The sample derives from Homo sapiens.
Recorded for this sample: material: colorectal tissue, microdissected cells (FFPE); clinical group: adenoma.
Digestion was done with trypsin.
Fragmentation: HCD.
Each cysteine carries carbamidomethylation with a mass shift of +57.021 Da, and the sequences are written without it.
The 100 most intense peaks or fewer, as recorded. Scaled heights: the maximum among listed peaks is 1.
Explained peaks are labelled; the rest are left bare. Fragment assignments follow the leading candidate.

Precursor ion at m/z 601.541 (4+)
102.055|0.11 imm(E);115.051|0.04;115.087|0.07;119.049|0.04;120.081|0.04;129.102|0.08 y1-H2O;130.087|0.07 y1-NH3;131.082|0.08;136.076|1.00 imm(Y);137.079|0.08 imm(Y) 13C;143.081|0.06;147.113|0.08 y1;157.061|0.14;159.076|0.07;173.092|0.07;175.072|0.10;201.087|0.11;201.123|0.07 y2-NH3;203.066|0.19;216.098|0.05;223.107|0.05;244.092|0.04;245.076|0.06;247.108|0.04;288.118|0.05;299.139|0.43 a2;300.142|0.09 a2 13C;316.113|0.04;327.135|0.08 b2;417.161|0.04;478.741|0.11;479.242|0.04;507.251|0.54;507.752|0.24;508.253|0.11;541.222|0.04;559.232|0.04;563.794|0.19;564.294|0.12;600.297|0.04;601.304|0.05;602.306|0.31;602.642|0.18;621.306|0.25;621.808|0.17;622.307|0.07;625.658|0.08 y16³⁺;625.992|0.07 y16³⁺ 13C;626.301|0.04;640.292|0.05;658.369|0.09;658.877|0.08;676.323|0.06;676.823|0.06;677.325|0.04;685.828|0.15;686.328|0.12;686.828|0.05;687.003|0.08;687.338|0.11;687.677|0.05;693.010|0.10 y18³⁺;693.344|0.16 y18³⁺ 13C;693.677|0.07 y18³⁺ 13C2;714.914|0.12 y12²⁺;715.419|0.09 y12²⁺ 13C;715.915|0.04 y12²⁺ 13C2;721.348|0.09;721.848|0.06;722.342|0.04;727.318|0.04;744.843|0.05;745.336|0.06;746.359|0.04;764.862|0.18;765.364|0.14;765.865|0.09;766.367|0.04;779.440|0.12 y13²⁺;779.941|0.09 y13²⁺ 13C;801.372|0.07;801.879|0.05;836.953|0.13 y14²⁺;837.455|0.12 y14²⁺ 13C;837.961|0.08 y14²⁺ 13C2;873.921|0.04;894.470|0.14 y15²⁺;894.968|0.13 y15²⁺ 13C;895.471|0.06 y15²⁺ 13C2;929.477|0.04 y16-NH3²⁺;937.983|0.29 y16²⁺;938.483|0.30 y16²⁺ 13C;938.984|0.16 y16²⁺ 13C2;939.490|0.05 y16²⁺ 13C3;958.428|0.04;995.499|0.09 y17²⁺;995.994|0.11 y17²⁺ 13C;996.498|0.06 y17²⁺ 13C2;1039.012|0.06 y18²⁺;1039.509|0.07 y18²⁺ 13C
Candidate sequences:
* YYSDSDDELTVEQRRQSIAK | 0.99
Theoretical neutral mass: 2402.1350 Da; Cleavages seen: 8 of 19; Protein's organism: Homo sapiens; Order not fixed by the main ion series: L9-A19